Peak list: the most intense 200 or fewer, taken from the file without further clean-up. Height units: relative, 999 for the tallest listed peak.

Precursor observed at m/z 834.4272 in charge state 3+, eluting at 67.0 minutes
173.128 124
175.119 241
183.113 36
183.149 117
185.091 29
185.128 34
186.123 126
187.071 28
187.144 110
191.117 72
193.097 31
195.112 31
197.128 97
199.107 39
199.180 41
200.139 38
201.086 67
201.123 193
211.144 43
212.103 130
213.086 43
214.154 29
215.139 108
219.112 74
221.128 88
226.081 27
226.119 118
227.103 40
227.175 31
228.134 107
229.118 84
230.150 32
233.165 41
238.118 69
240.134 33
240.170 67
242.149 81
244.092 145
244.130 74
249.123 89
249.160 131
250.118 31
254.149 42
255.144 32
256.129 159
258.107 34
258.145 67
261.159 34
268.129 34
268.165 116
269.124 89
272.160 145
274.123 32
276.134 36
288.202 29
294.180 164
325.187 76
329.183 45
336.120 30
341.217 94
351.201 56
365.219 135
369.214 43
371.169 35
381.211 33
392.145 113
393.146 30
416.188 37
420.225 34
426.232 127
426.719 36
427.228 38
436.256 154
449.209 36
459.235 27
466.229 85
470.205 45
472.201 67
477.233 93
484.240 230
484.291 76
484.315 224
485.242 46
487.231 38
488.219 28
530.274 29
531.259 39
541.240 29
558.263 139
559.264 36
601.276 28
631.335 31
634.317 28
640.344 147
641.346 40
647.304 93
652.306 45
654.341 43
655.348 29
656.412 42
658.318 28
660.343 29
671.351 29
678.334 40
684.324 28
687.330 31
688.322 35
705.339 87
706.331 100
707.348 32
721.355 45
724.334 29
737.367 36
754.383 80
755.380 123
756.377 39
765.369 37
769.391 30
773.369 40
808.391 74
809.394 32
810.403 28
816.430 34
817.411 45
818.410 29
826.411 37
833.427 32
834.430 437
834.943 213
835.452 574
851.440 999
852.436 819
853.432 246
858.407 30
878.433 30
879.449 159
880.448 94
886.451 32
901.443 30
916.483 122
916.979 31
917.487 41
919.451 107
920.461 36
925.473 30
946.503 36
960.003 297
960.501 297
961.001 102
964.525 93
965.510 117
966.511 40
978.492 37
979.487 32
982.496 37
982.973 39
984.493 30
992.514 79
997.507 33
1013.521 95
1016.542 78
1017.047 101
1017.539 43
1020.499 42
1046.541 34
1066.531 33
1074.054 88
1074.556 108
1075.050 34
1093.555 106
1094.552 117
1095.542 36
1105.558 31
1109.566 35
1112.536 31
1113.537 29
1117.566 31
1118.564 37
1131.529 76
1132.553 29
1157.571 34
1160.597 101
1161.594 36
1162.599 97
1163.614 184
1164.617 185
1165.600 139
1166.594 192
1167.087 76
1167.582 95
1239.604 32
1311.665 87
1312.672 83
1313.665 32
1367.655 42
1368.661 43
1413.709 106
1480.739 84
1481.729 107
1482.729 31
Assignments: 294.180 (y2 +FK); 365.219 (y3 +A); 183.113 (y3²⁺); 436.256 (y4 +A); 640.344 (y6 +GF); 754.383 (y7 +N); 851.440 (y8 +P); 964.525 (y9 +I); 1093.555 (y10 +E); 1164.617 (y11 +A); 1311.665 (y12 +F); 1117.566 (y20²⁺); 211.144 (b2 +LP); 268.165 (b3 +G); 369.214 (b4 +T); 654.341 (b6 +ID[Carbamidomethyl]); 817.411 (b7 +Y); 769.391 (b14²⁺); 737.367 (y7-NH3); 351.201 (b4-H2O); 660.343 (b12-H2O²⁺); 1095.542 (b21-H2O²⁺); 183.149 (a2); 240.170 (a3); 341.217 (a4); 834.430 (prec³⁺); 238.118 (internal-PGT-H2O); 254.149 (internal-GTI-H2O); 256.129 (internal-PGT); 269.124 (internal-PNG); 272.160 (internal-GTI); 276.134 (internal-GFA); 325.187 (internal-IPN); 487.231 (internal-PNGFA); 558.263 (internal-PNGFAA); 559.264 (internal-PNGFAA iso1); 641.346 (y6 iso1); 655.348 (b6 iso1); 818.410 (b7 iso1); 852.436 (y8 iso1); 853.432 (y8 iso2); 1094.552 (y10 iso1); 1312.672 (y12 iso1); 1313.665 (y12 iso2)
Peptide candidates:
* LPGTID[Carbamidomethyl]YSGKTFAEIPNGFAAFK	tentative, 55%
* [Carbamidomethyl]-LPGTIDYSGKTFAEIPNGFAAFK	doubtful, 15%
* anything else	doubtful, 30%
Precursor neutral mass: 2500.260 Da

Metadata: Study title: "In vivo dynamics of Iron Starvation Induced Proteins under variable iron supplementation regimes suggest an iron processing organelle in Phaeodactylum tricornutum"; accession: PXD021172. Sampled organism(s): Phaeodactylum tricornutum. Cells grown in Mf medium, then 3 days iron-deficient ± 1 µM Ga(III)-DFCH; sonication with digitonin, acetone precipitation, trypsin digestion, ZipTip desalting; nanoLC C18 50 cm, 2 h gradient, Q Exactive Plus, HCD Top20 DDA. Conditions of this sample: material: cells. Proteolysis was carried out with trypsin. The peptides were measured on Q Exactive Plus.